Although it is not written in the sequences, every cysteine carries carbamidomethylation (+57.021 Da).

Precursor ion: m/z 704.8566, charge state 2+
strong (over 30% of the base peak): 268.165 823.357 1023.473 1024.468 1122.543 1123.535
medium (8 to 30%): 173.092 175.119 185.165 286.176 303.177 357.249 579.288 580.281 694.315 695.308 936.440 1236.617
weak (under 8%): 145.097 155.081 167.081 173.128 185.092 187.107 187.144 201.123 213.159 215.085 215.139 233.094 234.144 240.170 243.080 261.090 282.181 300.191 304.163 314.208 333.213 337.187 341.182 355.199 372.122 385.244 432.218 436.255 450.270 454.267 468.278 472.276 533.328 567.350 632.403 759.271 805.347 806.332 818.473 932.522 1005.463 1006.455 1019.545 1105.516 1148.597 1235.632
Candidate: ATIVSLEDFEQR selected as M+1 (confidence 0.90)
Modified residues: none
Formula: C61H98N16O22
Monoisotopic mass: 1406.7042 Da
Organism: Homo sapiens
Observed mass: 1407.699 Da (M+1 peak)
Residues the ladder does not order: A1-T2
Peak annotations:
- y1, 175.119
- y2, 303.177
- y3, 432.218
- y4, 579.288
- y5, 694.315
- y6, 823.357
- y7, 936.440
- y8, 1023.473
- y9, 1122.543
- y10, 1235.632
- b2, 173.092
- b3, 286.176
- b4, 385.244
- b5, 472.276
- y6-H2O, 805.347
- y6-NH3, 806.332
- y8-H2O, 1005.463
- y8-NH3, 1006.455
- y9-NH3, 1105.516
- b2-H2O, 155.081
- b3-H2O, 268.165
- b5-H2O, 454.267
- b6-H2O, 567.350
- a2, 145.097
- a4, 357.249
- int(SL-CO), 173.128
- int(IV-CO), 185.165
- int(VS), 187.107
- int(TI-CO), 187.144
- int(SL), 201.123
- int(IV), 213.159
- int(TI), 215.139
- int(IVS-H2O), 282.181
- int(IVS), 300.191
- int(TIV), 314.208
- y8+i, 1024.468

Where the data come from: Source species: Homo sapiens. Enzyme: trypsin. The peptide ions were fragmented by HCD.